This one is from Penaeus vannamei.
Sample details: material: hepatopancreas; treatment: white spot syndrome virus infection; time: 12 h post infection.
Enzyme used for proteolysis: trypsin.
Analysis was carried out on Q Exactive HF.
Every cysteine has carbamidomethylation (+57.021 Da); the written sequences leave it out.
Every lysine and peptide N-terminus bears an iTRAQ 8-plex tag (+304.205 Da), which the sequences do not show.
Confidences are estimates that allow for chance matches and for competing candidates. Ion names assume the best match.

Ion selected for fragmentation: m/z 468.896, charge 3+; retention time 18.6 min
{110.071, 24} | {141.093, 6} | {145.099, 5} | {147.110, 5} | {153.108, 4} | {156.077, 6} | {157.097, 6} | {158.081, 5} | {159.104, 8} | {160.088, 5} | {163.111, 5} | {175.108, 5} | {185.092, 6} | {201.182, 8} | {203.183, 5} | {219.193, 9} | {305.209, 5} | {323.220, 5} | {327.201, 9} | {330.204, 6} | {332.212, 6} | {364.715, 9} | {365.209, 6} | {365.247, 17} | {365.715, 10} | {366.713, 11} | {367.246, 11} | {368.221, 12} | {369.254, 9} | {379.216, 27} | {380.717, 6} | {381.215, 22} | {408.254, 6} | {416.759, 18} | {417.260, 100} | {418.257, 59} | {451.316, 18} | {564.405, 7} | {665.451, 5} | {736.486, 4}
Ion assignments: Imm-H = 110.071; y3-H2O = 367.246
Top hit: SN[+0.9840]CHTDIPR
ID confidence: 40%
Precursor neutral mass: 1403.666 Da